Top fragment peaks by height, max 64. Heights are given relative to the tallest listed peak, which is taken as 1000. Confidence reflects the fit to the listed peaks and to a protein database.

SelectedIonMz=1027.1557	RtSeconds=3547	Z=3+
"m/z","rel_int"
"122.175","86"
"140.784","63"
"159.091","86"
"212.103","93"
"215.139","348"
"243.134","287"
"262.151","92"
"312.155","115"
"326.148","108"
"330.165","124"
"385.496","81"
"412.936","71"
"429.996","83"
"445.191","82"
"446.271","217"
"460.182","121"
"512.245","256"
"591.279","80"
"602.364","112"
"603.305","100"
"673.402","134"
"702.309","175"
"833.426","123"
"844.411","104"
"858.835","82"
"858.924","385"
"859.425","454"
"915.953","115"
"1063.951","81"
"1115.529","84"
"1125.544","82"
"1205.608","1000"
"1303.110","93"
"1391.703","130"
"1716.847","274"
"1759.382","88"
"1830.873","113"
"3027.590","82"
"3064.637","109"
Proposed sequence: IESEGGFIETWNPNNK[+58.0055]PFQC[+57.0215]AGVALSR
Match probability: 40%
What each peak is: 159.091: W immonium | 212.103: internal-NP | 215.139: a2 | 243.134: b2 | 262.151: y2 | 312.155: b3-H2O | 326.148: internal-NPN | 330.165: b3 | 446.271: y4 | 512.245: internal-PNNK[+58.0055] | 602.364: y6 | 603.305: y11 2+ | 673.402: y7 | 702.309: b7-H2O | 833.426: y8 | 858.924: y15 2+ | 859.425: y15 2+ isotope | 915.953: y16 2+ | 1115.529: b19-NH3 2+ | 1205.608: y11 | 1391.703: y12 | 1716.847: y15 | 1830.873: y16

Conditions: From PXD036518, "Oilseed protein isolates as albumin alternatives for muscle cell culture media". Conditions of this sample: organism: Glycine max; material: soybean protein isolate; extract: alkaline extraction, acid precipitation, soluble at pH 7.2, ultrafiltration 3 kDa. Protein digestion was performed with trypsin. Instrument: Orbitrap Exploris 480 (fragmentation by HCD).